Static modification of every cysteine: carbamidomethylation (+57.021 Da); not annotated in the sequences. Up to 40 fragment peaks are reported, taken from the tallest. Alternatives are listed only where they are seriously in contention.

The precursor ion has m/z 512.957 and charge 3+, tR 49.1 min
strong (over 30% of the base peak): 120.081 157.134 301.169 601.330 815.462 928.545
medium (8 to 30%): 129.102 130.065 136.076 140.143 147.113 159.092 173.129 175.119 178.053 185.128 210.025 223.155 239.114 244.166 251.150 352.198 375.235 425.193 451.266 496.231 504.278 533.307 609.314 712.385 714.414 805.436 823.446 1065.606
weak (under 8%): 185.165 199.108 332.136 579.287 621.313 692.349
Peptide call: IAWTHITIPESLR
Reliability: 99%
Other candidates: -
Modified residues: none
Formula: C71H113N19O19
Calculated monoisotopic mass: 1535.8460 Da
Share of listed intensity explained: 67%
Backbone bonds with an ion: 10 of 12
Protein: Toll-interacting protein (TOLLIP, Q9H0E2)
Location: 131-143
Species: Homo sapiens
Precursor neutral mass: 1535.849 Da
Order not shown by the fragments: W3-T4, S11-L12
Identified fragments:
m/z 175.119: y1
m/z 375.235: y3
m/z 504.278: y4
m/z 601.330: y5
m/z 301.169: y5^2+
m/z 714.414: y6
m/z 815.462: y7
m/z 928.545: y8
m/z 1065.606: y9
m/z 533.307: y9^2+
m/z 712.385: y12^2+
m/z 185.128: b2
m/z 609.314: b5
m/z 823.446: b7
m/z 805.436: b7-H2O
m/z 157.134: a2
m/z 223.155: internal HI-CO
m/z 239.114: internal TH
m/z 251.150: internal HI
m/z 352.198: internal THI
m/z 425.193: internal WTH
m/z 496.231: internal AWTH
m/z 159.092: Imm-W

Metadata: Sample origin: Homo sapiens. Recorded for this sample: material: oocyte (single cell); time: germinal vesicle stage; treatment: none (immature). Enzyme used for proteolysis: trypsin. The instrument was Q Exactive HF, and the fragmentation method was HCD.